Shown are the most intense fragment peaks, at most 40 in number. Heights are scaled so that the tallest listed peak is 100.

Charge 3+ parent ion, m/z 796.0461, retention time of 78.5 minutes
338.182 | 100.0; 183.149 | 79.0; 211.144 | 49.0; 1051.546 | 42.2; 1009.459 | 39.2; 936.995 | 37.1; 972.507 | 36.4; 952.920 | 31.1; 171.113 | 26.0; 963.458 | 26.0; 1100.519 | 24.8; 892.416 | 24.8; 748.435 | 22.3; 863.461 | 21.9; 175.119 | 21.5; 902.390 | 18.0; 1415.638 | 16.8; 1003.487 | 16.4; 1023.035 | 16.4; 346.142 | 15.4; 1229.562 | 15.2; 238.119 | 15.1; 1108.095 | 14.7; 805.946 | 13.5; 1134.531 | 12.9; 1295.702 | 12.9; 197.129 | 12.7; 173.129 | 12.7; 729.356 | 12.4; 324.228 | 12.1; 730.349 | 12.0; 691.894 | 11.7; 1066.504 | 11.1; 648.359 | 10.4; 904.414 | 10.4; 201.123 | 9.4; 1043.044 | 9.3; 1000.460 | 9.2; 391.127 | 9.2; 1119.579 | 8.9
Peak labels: y1 175.119 | y2 338.182 | y5 729.356 | y6 892.416 | y7 963.458 | y8 1100.519 | y9 1229.562 | y10 1415.638 | y13 2+ 902.390 | y14 2+ 952.920 | y15 2+ 1009.459 | y15-H2O 2+ 1000.460 | b3-H2O 238.119 | internal-PIL 324.228 | internal-TC(+71.04)D 391.127
Ranking:
#1 GTPILTC(+71.04)DVWEHAYYIDYR | 70%
#2 anything else | 30%

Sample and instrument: Source organism: Ectocarpus siliculosus. Sample details: strain: Ec32; material: histones from isolated nuclei; extract: acid-extracted histones, SDS-PAGE gel band, protease digest. The digestion used trypsin. Precursors were fragmented using HCD; instrument: Q Exactive HF-X.